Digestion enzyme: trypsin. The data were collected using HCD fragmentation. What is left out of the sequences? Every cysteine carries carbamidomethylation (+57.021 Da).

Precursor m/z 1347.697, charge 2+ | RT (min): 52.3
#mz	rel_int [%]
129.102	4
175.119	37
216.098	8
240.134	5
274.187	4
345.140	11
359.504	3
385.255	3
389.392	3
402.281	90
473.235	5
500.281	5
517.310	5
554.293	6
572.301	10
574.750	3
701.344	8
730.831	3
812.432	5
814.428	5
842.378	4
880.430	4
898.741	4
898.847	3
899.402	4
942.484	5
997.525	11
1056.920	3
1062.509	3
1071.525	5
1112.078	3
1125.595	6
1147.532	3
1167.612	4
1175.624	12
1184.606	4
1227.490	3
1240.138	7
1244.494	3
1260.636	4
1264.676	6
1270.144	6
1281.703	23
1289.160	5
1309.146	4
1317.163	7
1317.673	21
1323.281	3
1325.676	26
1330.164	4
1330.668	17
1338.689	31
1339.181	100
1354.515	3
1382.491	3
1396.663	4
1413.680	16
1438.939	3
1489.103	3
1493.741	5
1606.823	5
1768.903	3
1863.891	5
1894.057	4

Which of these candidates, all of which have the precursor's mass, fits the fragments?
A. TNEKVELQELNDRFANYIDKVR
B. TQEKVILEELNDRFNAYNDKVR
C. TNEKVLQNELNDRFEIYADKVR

A fits best. Ion types: b and y; matched: 21 for A, 5 for B and 11 for C.

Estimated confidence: high
Labelled peaks: 1339.181 parent-NH3++, 402.281 y3, 175.119 y1, 1338.689 parent-H2O++, 1281.703 y10, 1413.680 b12, 1175.624 y19++, 997.525 y16++, 345.140 b3, 572.301 b5, 216.098 b2, 701.344 b6, 1240.138 y20++, 1264.676 y10-NH3, 554.293 b5-H2O, 1125.595 y9, 1606.823 y13-NH3, 1071.525 b9, 500.281 y4-NH3, 1493.741 y12-NH3, 812.432 y13++, 517.310 y4, 942.484 b8, 814.428 b7, 473.235 b4, 1396.663 b12-NH3, 1184.606 b10, 1260.636 b21++, 274.187 y2, 385.255 y3-NH3